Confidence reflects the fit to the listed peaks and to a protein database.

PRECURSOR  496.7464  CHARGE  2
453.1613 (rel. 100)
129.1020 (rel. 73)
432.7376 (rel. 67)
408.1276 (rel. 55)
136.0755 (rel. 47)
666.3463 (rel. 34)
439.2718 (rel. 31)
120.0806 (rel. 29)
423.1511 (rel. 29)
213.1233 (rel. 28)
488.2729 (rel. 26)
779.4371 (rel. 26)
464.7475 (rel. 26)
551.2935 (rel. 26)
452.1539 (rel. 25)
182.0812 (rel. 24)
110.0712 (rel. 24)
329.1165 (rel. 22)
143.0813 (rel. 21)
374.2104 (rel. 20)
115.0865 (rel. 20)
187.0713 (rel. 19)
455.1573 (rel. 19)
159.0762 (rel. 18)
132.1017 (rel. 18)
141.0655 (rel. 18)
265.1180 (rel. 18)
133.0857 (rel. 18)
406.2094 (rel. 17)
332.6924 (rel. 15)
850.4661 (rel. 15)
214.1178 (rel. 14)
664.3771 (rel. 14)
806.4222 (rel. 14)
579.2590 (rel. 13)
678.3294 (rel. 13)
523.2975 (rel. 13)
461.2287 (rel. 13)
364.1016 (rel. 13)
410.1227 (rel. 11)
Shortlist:
- ADKVHLM[Oxidation]Y (prob. 0.99)
Modified residues: oxidation on M7; Calculated monoisotopic mass: 991.4797 Da; Precursor mass error: -1.5 ppm; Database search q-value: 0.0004; Protein match: E3 ubiquitin/ISG15 ligase TRIM25 (TRIM25, Q14258); Location: 594-601; Protein's organism: Homo sapiens; Measured neutral mass: 991.478 Da; Residues whose order the peaks leave open: none
What each peak is:
110.0712	imm. H
136.0755	imm. Y
159.0762	a2
182.0812	y1
187.0713	b2
265.1180	y2-CH4SO
329.1165	y2
332.6924	b6 2+
406.2094	b7 2+
461.2287	y7 2+
464.7475	parent-CH4SO 2+
523.2975	a5
551.2935	b5
579.2590	y4
664.3771	b6
678.3294	y5
806.4222	y6

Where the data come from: Derived from Homo sapiens. Recorded for this sample: strain: LP-1; material: cell line MHC class I immunopeptides; extract: 20% acetonitrile C18 elution. Data were acquired on peptides that had not been treated with a protease. Spectra were recorded on Q Exactive using HCD fragmentation.